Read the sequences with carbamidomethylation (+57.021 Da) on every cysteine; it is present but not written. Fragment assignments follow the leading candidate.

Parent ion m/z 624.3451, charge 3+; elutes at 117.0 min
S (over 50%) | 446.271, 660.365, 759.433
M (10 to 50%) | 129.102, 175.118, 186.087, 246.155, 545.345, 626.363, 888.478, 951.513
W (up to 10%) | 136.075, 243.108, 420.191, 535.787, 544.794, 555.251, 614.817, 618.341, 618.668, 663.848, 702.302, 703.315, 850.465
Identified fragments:
* 175.12 = y(1) +R
* 446.27 = y(4) +SAI
* 545.35 = y(5) +V
* 660.37 = y(6) +D
* 759.43 = y(7) +V
* 888.48 = y(8) +E
* 186.09 = b(2) +AN
* 243.11 = b(3) +G
* 663.85 = b(12)^2+
* 618.34 = precursor-H2O^3+
* 618.67 = precursor-NH3^3+
First choice: ANGLKKEELEVDVSAIR
ID confidence: very high, 99%
Modified residues: none
Share of listed intensity explained: 67%
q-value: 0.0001
Protein: Lon protease (lon-II, Q88KI8)

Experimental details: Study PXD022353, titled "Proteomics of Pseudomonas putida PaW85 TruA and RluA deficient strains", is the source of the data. organism=Pseudomonas putida KT2440. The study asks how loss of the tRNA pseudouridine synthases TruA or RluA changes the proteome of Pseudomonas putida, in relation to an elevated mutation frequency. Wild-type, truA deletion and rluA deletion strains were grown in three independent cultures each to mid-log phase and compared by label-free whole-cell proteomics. Recorded for this sample: strain: PaW85 (KT2440 isogenic); material: whole cells; genotype: rluA deletion; medium: M9 glucose + casamino acids; time: mid-log phase. The peptides result from digestion with trypsin. Data were collected on LTQ Orbitrap XL.